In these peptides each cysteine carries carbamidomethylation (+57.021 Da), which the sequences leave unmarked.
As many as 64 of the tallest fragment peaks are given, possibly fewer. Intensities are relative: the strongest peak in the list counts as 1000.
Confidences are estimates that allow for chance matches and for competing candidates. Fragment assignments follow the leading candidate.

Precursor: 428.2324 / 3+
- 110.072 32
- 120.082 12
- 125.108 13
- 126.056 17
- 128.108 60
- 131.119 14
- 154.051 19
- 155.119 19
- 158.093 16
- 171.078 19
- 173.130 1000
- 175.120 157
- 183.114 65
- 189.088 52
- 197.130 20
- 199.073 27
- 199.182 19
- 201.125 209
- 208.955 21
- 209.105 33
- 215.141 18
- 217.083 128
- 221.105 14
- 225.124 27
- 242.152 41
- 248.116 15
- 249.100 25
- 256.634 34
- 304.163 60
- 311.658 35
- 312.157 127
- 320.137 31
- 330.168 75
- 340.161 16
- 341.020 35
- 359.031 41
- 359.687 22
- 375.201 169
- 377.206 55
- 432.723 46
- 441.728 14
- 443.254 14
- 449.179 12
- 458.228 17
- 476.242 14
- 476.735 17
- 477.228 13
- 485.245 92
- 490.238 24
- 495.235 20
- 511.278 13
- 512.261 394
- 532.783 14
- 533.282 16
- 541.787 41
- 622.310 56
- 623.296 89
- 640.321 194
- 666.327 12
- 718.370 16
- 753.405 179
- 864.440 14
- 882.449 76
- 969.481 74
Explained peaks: 175.120 is y1, 304.163 is y2, 375.201 is y3, 512.261 is y4, 256.634 is y4++, 640.321 is y5, 753.405 is y6, 377.206 is y6++, 882.449 is y7, 441.728 is y7++, 969.481 is y8, 485.245 is y8++, 541.787 is y9++, 201.125 is b2, 158.093 is y1-NH3, 495.235 is y4-NH3, 623.296 is y5-NH3, 864.440 is y7-H2O, 432.723 is y7-H2O++, 476.242 is y8-H2O++, 476.735 is y8-NH3++, 532.783 is y9-H2O++, 183.114 is b2-H2O, 173.130 is a2, 189.088 is int(SE-CO), 199.073 is int(SE-H2O), 209.105 is int(HA), 217.083 is int(SE), 242.152 is int(LQ), 312.157 is int(LSE-H2O), 330.168 is int(LSE), 443.254 is int(LLSE), 458.228 is int(SELQ), 110.072 is imm H, 533.282 is y9-H2O++ M+1
Proposed peptide: SLLSELQHAQ[Deamidated]R 0.99
Mods: deamidation on Q10; Calculated mass: 1281.6677 Da; Mass error: +6.0 ppm; Explained intensity: 85%; Bonds covered: 9 of 10; Protein: Guanylate-binding protein 5 (GBP5, Q96PP8); Taxon: Homo sapiens; Order taken from the database: S1-L2

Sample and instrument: Source species: Homo sapiens. The peptides come from proteins digested with trypsin. Tandem mass spectra were obtained by HCD.